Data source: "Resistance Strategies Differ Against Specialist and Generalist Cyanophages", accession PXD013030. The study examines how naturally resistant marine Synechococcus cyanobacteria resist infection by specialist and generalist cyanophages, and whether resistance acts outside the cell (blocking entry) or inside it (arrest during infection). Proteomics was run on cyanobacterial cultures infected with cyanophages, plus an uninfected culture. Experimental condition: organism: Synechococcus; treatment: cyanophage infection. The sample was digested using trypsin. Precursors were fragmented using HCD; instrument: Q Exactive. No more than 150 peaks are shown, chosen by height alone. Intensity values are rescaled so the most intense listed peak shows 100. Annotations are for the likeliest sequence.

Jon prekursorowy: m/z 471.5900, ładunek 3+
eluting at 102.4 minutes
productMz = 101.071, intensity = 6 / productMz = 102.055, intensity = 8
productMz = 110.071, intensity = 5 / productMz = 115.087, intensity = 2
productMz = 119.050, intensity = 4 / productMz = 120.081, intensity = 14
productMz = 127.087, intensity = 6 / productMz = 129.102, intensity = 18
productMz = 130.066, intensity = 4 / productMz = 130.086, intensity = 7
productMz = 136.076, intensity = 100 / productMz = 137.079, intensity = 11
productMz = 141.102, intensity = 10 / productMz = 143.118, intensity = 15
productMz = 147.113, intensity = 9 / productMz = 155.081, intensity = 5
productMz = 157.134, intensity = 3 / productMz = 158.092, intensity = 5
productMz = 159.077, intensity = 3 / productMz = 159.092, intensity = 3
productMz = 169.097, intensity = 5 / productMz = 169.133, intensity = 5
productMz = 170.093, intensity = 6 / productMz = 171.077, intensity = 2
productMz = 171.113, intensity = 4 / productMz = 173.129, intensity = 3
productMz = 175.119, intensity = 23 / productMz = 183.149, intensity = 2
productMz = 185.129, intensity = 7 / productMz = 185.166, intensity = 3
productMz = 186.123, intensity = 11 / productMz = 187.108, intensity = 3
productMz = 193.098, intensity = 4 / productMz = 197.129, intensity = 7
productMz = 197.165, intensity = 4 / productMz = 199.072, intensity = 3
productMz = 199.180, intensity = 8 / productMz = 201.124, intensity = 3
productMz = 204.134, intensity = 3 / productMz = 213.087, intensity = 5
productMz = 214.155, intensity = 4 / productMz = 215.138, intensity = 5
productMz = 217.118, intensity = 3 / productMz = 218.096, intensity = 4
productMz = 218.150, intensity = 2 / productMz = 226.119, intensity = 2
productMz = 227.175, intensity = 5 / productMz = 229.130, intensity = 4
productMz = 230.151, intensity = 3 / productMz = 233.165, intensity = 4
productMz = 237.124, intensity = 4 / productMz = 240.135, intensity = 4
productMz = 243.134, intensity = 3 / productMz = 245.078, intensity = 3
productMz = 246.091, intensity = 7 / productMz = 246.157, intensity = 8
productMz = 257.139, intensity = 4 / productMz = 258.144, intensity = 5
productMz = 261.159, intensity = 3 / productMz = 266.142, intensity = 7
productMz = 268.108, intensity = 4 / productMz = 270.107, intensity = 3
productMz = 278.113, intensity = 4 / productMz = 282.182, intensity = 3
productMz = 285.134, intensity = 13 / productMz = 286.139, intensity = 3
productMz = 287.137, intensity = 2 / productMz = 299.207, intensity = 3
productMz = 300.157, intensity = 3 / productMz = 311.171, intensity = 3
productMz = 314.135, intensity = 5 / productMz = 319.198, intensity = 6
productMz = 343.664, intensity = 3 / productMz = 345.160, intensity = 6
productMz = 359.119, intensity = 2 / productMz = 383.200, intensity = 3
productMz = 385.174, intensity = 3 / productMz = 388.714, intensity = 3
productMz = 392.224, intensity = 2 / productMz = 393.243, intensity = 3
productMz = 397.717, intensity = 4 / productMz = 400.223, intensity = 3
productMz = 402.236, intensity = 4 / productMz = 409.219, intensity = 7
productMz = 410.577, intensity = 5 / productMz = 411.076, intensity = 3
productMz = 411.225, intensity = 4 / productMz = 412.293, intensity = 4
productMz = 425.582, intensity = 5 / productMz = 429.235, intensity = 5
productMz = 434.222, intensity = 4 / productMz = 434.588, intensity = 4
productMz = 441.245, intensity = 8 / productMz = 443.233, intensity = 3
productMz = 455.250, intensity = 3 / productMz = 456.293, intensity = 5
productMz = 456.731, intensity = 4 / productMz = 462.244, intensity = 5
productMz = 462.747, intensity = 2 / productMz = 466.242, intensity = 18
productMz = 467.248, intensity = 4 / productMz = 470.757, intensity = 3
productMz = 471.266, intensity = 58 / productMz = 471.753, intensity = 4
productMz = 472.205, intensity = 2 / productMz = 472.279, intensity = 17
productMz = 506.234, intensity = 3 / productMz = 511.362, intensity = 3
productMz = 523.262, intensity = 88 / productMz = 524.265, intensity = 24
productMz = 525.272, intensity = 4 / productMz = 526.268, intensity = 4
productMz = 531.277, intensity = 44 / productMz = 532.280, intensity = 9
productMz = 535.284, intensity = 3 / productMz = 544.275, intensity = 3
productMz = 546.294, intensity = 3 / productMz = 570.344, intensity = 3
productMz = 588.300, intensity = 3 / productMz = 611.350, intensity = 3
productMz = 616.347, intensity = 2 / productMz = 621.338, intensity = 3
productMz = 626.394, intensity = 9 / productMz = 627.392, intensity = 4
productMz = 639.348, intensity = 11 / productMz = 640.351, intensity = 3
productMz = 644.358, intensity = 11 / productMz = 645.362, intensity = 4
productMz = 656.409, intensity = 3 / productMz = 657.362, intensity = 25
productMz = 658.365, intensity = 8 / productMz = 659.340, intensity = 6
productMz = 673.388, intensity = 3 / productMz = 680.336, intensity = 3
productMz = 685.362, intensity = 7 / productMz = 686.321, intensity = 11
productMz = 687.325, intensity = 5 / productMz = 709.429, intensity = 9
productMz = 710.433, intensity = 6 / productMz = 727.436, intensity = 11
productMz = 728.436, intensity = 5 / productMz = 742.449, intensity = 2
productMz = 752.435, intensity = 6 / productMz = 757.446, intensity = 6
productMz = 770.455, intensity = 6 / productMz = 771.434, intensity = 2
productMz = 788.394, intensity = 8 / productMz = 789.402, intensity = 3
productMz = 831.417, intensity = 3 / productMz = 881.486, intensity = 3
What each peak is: y1 +R at 175.119; y2 +A at 246.157; y3 +Y at 409.219; y4 +G at 466.242; y5 +G at 523.262; y6 +Y at 686.321; y6 2+ at 343.664; b1 +(cam)-K at 186.123; b2 +I at 299.207; b3 +I at 412.293; b4 +V at 511.362; b5 +D at 626.394; b6 +T at 727.436; y1-NH3 at 158.092; y2-NH3 at 229.130; y5-NH3 at 506.234; b2-NH3 at 282.182; b2-H2O 2+ at 141.102; b6-H2O at 709.429; YGG internal at 278.113; IVDT internal at 429.235; imm Y at 136.076; imm Y isotope at 137.079; y4 isotope at 467.248; y5 isotope at 524.265; y5 2nd isotope at 525.272; b5 isotope at 627.392; y6 isotope at 687.325; b6-H2O isotope at 710.433; b6 isotope at 728.436
Best hit: (cam)-KIIVDTYGGYAR (fair) or K(cam)IIVDTYGGYAR (speculative)
Measured neutral mass: 1411.748 Da